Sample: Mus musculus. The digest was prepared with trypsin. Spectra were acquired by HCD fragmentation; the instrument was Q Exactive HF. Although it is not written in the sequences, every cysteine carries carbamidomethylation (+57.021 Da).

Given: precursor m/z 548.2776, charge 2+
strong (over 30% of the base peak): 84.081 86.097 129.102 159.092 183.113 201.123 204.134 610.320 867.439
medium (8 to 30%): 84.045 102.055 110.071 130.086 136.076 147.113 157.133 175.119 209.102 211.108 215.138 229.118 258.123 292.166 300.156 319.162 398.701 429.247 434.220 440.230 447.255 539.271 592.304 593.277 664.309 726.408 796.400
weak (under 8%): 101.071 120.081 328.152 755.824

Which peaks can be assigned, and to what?
m/z 129.102: y1-H2O
m/z 201.123: a2
m/z 84.081: immonium K-NH3
m/z 159.092: immonium W
m/z 610.320: y5
m/z 204.134: y2
m/z 867.439: y7
m/z 229.118: b2
m/z 796.400: y6
m/z 319.162: y3
m/z 447.255: y4
m/z 147.113: y1
m/z 136.076: immonium Y
m/z 292.166: int(YK)
m/z 258.123: int(AW)
m/z 130.086: y1-NH3
m/z 434.220: y7^2+
m/z 84.045: immonium E-H2O
m/z 539.271: precursor-H2O^2+
m/z 398.701: y6^2+
m/z 211.108: b2-H2O
m/z 592.304: y5-H2O
m/z 102.055: a1
m/z 300.156: b3
m/z 429.247: y4-H2O

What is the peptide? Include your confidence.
{"EVAWYKDGK": 0.99}